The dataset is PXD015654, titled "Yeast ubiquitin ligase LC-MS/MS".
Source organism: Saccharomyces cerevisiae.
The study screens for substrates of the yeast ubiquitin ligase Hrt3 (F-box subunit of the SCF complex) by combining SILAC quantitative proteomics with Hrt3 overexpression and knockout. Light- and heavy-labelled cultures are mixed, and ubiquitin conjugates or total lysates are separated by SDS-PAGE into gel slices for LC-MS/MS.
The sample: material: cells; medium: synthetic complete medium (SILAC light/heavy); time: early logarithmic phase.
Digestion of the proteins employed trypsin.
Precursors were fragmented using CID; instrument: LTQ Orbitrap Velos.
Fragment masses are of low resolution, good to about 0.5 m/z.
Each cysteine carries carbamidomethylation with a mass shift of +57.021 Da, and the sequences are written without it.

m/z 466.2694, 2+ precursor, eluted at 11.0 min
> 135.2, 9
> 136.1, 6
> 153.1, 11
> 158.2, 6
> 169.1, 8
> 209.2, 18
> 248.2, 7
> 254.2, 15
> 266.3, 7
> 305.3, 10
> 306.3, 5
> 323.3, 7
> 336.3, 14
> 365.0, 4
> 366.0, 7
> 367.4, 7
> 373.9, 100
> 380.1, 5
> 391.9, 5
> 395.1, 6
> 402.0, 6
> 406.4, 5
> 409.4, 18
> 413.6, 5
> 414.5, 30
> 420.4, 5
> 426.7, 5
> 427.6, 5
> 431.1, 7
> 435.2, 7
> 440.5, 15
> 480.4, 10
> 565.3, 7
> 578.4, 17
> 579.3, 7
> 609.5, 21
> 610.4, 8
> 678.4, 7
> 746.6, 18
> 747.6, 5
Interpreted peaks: 153.1 = y1; 254.2 = y2; 367.4 = y3; 480.4 = y4; 609.5 = y5; 746.6 = y6; 373.9 = y6^2; 409.4 = y7^2; 323.3 = b3; 565.3 = b5; 678.4 = b6; 135.2 = y1-18; 169.1 = b2-17; 435.2 = b4-17; 158.2 = a2; 305.3 = b3-18 or y5^2; 610.4 = y5+i; 747.6 = y6+i
Proposed sequence: NAHEILTK[+6.0201]
Assignment confidence: secure, 99%
Could also be: none close
PTMs: a heavy SILAC label on K8 | Chemical formula: C34[13C]6H68N12O13 | Monoisotopic mass: 930.5230 Da | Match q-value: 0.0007